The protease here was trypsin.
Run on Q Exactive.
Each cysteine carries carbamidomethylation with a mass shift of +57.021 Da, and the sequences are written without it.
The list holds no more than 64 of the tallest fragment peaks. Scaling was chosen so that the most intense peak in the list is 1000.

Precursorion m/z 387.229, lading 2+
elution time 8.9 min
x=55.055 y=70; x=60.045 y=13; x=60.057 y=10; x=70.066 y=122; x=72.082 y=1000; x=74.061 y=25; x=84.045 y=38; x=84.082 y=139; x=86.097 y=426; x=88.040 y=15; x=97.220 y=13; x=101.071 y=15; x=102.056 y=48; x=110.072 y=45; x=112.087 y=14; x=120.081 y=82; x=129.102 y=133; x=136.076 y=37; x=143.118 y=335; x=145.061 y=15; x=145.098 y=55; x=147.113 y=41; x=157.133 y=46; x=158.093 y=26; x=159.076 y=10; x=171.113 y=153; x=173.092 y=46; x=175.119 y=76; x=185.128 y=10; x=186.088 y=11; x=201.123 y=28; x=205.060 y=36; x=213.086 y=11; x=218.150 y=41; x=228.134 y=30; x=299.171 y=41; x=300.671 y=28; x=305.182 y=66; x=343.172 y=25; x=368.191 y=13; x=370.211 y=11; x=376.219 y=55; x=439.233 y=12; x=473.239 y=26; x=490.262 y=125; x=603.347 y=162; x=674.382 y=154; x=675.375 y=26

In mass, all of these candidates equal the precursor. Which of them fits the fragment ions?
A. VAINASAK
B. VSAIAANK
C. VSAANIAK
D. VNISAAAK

VAINASAK, candidate A.

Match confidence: secure, 99%
Fragment annotation: imm S = 60.045; imm V = 72.082; imm K-NH3 = 84.082; imm L/I = 86.097; y1-H2O = 129.102; a2 = 143.118; y1 = 147.113; AI-CO internal = 157.133; NA-CO internal = 158.093; AS internal = 159.076; b2 = 171.113; AI internal = 185.128; NA internal = 186.088; y2-NH3 = 201.123; y2 = 218.150; IN internal = 228.134; AIN internal = 299.171; y3 = 305.182; AINA internal = 370.211; y4 = 376.219; y5-NH3 = 473.239; y5 = 490.262; y6 = 603.347; y7 = 674.382